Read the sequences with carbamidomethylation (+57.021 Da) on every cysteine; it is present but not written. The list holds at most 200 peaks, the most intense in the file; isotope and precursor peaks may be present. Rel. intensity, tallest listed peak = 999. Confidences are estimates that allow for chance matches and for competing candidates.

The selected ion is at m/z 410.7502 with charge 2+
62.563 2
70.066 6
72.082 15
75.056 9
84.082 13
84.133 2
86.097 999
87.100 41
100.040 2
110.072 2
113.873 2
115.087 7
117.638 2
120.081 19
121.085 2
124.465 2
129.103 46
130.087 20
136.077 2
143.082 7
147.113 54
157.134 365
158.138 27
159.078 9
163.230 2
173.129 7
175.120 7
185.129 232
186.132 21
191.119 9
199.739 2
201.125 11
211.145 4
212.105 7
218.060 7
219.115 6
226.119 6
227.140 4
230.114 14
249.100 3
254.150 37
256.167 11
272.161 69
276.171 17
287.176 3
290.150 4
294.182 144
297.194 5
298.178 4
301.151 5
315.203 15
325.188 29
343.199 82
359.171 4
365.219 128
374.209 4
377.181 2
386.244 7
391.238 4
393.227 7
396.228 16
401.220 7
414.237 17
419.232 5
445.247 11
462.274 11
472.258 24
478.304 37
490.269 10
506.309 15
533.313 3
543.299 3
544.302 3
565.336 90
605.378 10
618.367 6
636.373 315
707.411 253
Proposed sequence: LAASIAFK - secure, 99%
Monoisotopic mass: 819.4854 Da | Precursor error: +0.5 ppm | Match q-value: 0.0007
Peak labels: 147.113 y1; 294.182 y2; 365.219 y3; 478.304 y4; 565.336 y5; 636.373 y6; 707.411 y7; 185.129 b2; 256.167 b3; 343.199 b4; 129.103 y1-H2O; 130.087 y1-NH3; 276.171 y2-H2O; 618.367 y6-H2O; 325.188 b4-H2O; 157.134 a2; 315.203 a4; 115.087 int(AA-CO); 143.082 int(AA); 159.078 int(AS); 173.129 int(SI-CO); 191.119 int(AF-CO); 201.125 int(SI); 212.105 int(AAS-H2O); 219.115 int(AF); 230.114 int(AAS); 254.150 int(ASI-H2O); 272.161 int(ASI); 419.232 int(SIAF); 84.082 imm(K-NH3); 86.097 imm(L/I); 120.081 imm(F); 87.100 imm(L/I) iso1; 121.085 imm(F) iso1; 158.138 a2 iso1; 186.132 b2 iso1

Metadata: Sample species: Enterobacter cloacae. The peptides come from proteins digested with trypsin. Spectra were acquired on Q Exactive Plus. Where isotope peaks gave a fragment's charge, it was converted to its singly charged m/z.